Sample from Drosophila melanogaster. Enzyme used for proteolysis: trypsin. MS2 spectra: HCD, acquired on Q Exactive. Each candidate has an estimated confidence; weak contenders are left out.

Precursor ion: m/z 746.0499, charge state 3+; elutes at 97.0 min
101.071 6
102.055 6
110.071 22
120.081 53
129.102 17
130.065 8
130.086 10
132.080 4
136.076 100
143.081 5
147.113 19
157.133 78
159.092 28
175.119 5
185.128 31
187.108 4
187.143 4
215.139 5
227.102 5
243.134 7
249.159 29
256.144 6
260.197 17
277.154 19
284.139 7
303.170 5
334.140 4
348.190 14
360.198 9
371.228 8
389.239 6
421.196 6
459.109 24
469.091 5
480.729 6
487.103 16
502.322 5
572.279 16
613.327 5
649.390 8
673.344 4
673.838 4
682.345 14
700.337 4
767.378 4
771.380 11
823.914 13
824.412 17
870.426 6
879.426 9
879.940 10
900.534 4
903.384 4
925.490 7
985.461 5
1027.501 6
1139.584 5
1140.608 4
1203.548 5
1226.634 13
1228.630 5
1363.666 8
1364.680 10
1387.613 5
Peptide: AIYLEPWHSDVFEFLELK, 0.99
Modifications: none | Elemental formula: C109H154N22O29 | Monoisotopic mass: 2235.1252 Da | Mass error: +1.2 ppm | Share of listed intensity explained: 73% | Cleavages seen: 12 of 17
Peak identities:
101.071 6 ?
102.055 6 Imm-E
110.071 22 Imm-H
120.081 53 Imm-F
129.102 17 y1-H2O
130.065 8 ?
130.086 10 y1-NH3
132.080 4 ?
136.076 100 Imm-Y
143.081 5 ?
147.113 19 y1
157.133 78 a2
159.092 28 Imm-W
175.119 5 ?
185.128 31 b2
187.108 4 ?
187.143 4 ?
215.139 5 internal LE-CO
227.102 5 internal EP
243.134 7 internal LE
249.159 29 internal IY-CO
256.144 6 internal PW-CO
260.197 17 y2
277.154 19 internal IY
284.139 7 internal PW
303.170 5 ?
334.140 4 ?
348.190 14 b3
360.198 9 ?
371.228 8 y3-H2O
389.239 6 y3
421.196 6 internal PWH
459.109 24 ?
469.091 5 ?
480.729 6 ?
487.103 16 ?
502.322 5 y4
572.279 16 ?
613.327 5 ?
649.390 8 y5
673.344 4 y11-H2O(2+)
673.838 4 y11-NH3(2+)
682.345 14 y11(2+)
700.337 4 ?
767.378 4 ?
771.380 11 ?
823.914 13 y13(2+)
824.412 17 y13(2+) M+1
870.426 6 ?
879.426 9 y14-H2O(2+)
879.940 10 ?
900.534 4 ?
903.384 4 ?
925.490 7 y7
985.461 5 ?
1027.501 6 ?
1139.584 5 y9
1140.608 4 ?
1203.548 5 ?
1226.634 13 y10
1228.630 5 ?
1363.666 8 ?
1364.680 10 ?
1387.613 5 ?